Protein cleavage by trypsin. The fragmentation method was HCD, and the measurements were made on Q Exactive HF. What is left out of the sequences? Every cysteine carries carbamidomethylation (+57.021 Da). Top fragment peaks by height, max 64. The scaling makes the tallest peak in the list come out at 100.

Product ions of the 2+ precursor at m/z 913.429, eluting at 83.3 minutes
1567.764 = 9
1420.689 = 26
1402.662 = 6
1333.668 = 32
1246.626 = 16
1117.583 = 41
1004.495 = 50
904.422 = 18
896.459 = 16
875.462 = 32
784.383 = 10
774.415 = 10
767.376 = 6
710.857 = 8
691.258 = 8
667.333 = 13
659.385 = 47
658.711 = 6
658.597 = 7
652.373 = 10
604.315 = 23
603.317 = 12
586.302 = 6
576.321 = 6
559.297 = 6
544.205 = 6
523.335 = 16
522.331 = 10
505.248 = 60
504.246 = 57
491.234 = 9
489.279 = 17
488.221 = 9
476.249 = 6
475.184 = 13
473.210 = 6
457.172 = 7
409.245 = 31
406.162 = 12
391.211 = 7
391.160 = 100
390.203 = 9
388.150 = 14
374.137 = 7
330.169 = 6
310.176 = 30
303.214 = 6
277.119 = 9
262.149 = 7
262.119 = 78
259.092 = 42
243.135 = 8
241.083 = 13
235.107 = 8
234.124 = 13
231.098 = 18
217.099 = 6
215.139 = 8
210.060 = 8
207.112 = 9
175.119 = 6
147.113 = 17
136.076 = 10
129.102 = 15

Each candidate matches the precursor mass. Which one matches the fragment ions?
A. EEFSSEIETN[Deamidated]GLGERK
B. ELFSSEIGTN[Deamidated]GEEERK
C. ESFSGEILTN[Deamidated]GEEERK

A
b and y ions matched to peaks: 18 for A, 4 for B and 2 for C.

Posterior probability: 99%
Peak labels: 129.102: y1-H2O, 147.113: y1, 207.112: int(FS-CO), 215.139: int(EI-CO), 217.099: int(FS-H2O), 231.098: a2, 235.107: int(FS), 241.083: b2-H2O, 243.135: int(EI), 259.092: b2, 277.119: int(EF), 303.214: y2, 330.169: int(SEI), 388.150: b3-H2O, 406.162: b3, 475.184: b4-H2O, 489.279: y4, 559.297: y10 2+, 659.385: y6, 667.333: y12 2+, 691.258: b6-H2O, 710.857: y13 2+, 774.415: y7, 784.383: y14 2+, 875.462: y8, 904.422: parent-H2O 2+, 1004.495: y9, 1117.583: y10, 1246.626: y11, 1333.668: y12, 1420.689: y13, 1567.764: y14